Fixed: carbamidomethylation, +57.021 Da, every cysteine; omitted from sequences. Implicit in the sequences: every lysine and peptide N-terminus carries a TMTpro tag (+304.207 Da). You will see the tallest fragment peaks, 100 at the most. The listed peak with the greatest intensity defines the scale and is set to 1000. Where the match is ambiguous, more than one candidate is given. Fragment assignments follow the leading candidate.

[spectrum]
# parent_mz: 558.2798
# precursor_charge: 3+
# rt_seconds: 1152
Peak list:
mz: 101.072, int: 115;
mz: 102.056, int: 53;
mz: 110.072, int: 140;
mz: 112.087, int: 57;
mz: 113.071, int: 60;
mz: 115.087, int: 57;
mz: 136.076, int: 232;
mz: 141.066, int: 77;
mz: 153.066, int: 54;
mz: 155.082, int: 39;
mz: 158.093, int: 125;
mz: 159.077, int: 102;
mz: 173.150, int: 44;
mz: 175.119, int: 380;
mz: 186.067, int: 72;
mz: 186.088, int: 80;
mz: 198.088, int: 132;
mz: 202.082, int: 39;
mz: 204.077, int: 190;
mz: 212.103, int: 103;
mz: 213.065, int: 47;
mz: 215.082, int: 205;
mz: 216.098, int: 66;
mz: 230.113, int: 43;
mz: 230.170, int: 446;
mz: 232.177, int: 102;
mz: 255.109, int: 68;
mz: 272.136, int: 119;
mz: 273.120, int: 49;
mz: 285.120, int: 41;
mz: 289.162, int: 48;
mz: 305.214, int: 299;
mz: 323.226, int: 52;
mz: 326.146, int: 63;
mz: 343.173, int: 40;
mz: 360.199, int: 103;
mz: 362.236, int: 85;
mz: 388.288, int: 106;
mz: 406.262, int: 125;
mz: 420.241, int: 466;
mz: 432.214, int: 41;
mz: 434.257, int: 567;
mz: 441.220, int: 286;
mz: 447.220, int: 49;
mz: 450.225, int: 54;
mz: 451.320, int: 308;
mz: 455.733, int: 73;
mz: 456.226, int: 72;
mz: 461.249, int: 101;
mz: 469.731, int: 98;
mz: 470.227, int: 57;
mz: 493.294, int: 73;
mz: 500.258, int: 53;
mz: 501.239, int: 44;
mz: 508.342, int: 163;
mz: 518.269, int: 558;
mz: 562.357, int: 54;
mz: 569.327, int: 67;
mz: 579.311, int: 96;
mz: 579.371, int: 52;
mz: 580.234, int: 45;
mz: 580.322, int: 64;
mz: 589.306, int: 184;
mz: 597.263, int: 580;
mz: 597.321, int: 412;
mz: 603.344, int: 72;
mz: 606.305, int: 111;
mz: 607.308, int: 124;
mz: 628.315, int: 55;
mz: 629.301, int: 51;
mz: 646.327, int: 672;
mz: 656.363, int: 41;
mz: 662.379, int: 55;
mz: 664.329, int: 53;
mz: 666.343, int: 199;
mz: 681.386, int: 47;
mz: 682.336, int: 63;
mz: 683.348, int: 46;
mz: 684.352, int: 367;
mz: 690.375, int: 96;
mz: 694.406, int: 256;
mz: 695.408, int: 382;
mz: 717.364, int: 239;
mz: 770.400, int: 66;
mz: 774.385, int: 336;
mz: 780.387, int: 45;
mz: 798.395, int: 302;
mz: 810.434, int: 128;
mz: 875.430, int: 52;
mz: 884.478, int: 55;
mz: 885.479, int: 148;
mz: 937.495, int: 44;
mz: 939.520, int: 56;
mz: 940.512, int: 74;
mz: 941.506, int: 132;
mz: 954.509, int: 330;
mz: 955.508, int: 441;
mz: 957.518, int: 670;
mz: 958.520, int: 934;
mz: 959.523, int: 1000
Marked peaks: 102.056 imm E, 112.087 imm R-NH3, 136.076 imm Y, 158.093 y1-NH3, 175.119 y1, 186.088 GAG internal, 212.103 TGA-H2O internal, 230.113 TGA internal, 255.109 NTG-H2O internal, 272.136 y2-NH3, 273.120 NTG internal, 289.162 y2, 305.214 cleaved tag, 343.173 y3-NH3, 360.199 y3, 406.262 a1, 434.257 b1, 461.249 y4, 500.258 y5-H2O, 501.239 y5-NH3, 518.269 y5, 569.327 a2, 579.311 b2-H2O, 589.306 y6, 597.321 b2, 628.315 y7-H2O, 629.301 y7-NH3, 646.327 y7, 656.363 a3, 666.343 b3-H2O, 684.352 b3, 717.364 y8, 770.400 a4, 774.385 y9, 780.387 b4-H2O, 798.395 b4, 875.430 y10
Possible peptides:
* EYSNTGAGAGTANR (99%)
Modifications: only the fixed ones | Calculated mass: 1671.8137 Da | Error: +2.3 ppm | Intensity explained: 39% | Bonds covered: 13 of 13 | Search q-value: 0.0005 | Residues whose order the peaks leave open: none

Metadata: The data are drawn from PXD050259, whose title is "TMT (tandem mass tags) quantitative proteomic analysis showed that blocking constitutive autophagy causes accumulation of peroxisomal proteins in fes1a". Origin (species): Arabidopsis thaliana. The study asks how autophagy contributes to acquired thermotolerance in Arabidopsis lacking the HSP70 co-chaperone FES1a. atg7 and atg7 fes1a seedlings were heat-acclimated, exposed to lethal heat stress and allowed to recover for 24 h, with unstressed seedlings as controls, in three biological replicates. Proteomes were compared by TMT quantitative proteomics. Experimental condition: material: seedlings; medium: MS solid medium. enzyme=trypsin. MS instrument: Q Exactive HF | fragmentation: HCD.